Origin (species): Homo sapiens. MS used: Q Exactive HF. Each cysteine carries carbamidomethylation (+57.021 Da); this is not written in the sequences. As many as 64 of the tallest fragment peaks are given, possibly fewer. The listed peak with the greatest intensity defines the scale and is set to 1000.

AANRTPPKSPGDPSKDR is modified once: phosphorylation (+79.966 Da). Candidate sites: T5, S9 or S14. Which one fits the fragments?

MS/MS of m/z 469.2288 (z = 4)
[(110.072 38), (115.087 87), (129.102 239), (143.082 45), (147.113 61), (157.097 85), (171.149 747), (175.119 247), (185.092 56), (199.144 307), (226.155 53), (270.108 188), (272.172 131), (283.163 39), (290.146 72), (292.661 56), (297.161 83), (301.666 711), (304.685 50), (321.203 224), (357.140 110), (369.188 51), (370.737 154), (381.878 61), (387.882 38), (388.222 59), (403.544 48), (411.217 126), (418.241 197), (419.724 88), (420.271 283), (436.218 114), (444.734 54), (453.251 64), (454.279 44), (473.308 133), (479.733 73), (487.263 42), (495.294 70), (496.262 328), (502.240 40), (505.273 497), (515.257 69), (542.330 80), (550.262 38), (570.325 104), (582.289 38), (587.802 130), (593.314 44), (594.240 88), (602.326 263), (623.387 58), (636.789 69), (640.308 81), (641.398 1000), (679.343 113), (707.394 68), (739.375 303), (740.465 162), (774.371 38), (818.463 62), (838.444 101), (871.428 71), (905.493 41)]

Answer: T5 (AANRT(+79.97)PPKSPGDPSKDR). The observation of y9 2+ at 479.733 and b5 at 594.240 is consistent with T5 and inconsistent with S9. The evidence from y5 2+ at 301.666, y4 at 505.273 and y5 at 602.326 fits T5 and not S14.

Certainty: 0.99
Labelled peaks:
115.087  a2
143.082  b2
175.119  y1
270.108  internal PGD
290.146  y2
292.661  y5-H2O 2+
297.161  b6-H3PO4 2+
301.666  y5 2+
357.140  internal SPGD
418.241  y3
436.218  y8 2+
444.734  p-H3PO4 4+
453.251  b9-H3PO4 2+
479.733  y9 2+
487.263  y4-H2O
496.262  b5-H3PO4
502.240  b9 2+
505.273  y4
582.289  internal PKSPGD
587.802  b12-H3PO4 2+
593.314  b6-H3PO4
594.240  b5
602.326  y5
636.789  b12 2+
774.371  y7
818.463  b8-H3PO4
871.428  y8
905.493  b9-H3PO4